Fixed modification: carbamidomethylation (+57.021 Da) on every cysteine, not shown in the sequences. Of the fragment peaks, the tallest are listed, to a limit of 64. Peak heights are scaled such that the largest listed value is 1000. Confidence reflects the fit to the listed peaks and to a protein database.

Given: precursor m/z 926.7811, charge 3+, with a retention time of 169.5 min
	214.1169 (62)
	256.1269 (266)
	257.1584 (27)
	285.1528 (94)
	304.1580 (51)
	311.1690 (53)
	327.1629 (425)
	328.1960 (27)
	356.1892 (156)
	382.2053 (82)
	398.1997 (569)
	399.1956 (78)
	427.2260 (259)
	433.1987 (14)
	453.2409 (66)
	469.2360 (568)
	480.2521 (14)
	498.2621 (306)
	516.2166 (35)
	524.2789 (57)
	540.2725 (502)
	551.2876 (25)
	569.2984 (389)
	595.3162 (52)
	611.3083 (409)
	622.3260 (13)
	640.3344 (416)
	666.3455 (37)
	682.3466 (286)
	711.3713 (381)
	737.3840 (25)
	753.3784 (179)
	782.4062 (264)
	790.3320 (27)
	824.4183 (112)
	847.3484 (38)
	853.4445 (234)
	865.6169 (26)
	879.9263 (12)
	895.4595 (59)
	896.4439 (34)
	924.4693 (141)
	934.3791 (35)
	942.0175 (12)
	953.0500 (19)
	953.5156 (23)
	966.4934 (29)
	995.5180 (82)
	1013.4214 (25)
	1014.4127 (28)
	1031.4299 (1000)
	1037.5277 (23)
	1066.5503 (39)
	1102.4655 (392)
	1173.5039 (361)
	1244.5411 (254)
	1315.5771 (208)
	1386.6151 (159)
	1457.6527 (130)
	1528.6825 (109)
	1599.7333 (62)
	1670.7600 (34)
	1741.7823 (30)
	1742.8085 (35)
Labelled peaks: internal AAA at 214.12 | b3+ at 256.13 | internal AAAA at 285.15 | y2+ at 304.16 | internal AAAP at 311.17 | b4+ at 327.16 | b5+ at 398.20 | y3+ at 433.20 | b6+ at 469.24 | y11++ at 516.22 | b7+ at 540.27 | b8+ at 611.31 | b9+ at 682.35 | b10+ at 753.38 | y8+ at 790.33 | b11+ at 824.42 | y9+ at 847.35 | b12+ at 895.46 | y10+ at 934.38 | b13+ at 966.49 | y11-H2O+ at 1013.42 | y11-NH3+ at 1014.41 | y11+ at 1031.43 | b14+ at 1037.53 | y12+ at 1102.47 | y13+ at 1173.50 | y14+ at 1244.54 | y15+ at 1315.58 | y16+ at 1386.62 | y17+ at 1457.65 | y18+ at 1528.68 | y19+ at 1599.73 | y20+ at 1670.76 | y21+ at 1741.78
Rank 1: [+42.0106]-AAAAAAAAAAAAAAAAAAAAAAAAPSGGGGGEEER
Conf.: confident, 99%
Competing matches: none
Modified residues: acetylation on the N-terminus; Elemental formula: C113H184N38O44; Calculated mass: 2777.3329 Da; Intensity explained: 67%; Cleavages seen: 27 of 34; Source protein: Isoform B of Methyl-CpG-binding protein 2 (Mecp2, Q00566-2); Position in protein: 2-36; Protein's organism: Rattus norvegicus; Neutral mass: 2777.321 Da

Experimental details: The study's record names Macaca mulatta and Rattus norvegicus. The proteins underwent trypsin digestion. MS instrument: Q Exactive.